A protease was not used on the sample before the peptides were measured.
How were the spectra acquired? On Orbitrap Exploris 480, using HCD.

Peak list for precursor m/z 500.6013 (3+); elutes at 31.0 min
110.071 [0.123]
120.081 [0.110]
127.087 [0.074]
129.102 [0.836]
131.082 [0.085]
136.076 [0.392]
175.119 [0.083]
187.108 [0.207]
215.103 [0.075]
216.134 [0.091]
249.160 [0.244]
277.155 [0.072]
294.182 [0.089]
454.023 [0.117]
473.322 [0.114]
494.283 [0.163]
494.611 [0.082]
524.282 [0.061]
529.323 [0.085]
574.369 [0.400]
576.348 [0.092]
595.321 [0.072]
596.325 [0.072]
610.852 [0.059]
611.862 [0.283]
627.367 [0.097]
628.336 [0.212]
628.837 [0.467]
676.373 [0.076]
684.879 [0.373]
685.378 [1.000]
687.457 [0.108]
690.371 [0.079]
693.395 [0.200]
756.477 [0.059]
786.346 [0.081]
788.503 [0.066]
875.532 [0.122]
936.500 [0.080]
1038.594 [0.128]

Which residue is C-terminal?
Lysine, symbol K.

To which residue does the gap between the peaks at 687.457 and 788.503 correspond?
The residue mass of threonine (T) is 101.048, which matches the gap of 101.046.

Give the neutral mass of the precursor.
1498.782 Da, i.e. (m/z − 1.00728) × 3.

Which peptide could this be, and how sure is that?
1. MDSKYSTLTARVK: 99%

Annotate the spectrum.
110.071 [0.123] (unknown)
120.081 [0.110] (unknown)
127.087 [0.074] (unknown)
129.102 [0.836] (y1-H2O)
131.082 [0.085] (unknown)
136.076 [0.392] (imm(Y))
175.119 [0.083] (unknown)
187.108 [0.207] (unknown)
215.103 [0.075] (unknown)
216.134 [0.091] (unknown)
249.160 [0.244] (unknown)
277.155 [0.072] (unknown)
294.182 [0.089] (unknown)
454.023 [0.117] (unknown)
473.322 [0.114] (y4)
494.283 [0.163] (unknown)
494.611 [0.082] (unknown)
524.282 [0.061] (unknown)
529.323 [0.085] (unknown)
574.369 [0.400] (y5)
576.348 [0.092] (unknown)
595.321 [0.072] (unknown)
596.325 [0.072] (unknown)
610.852 [0.059] (unknown)
611.862 [0.283] (unknown)
627.367 [0.097] (y11++)
628.336 [0.212] (unknown)
628.837 [0.467] (unknown)
676.373 [0.076] (y12-NH3++)
684.879 [0.373] (y12++)
685.378 [1.000] (unknown)
687.457 [0.108] (y6)
690.371 [0.079] (unknown)
693.395 [0.200] (unknown)
756.477 [0.059] (unknown)
786.346 [0.081] (unknown)
788.503 [0.066] (y7)
875.532 [0.122] (y8)
936.500 [0.080] (unknown)
1038.594 [0.128] (y9)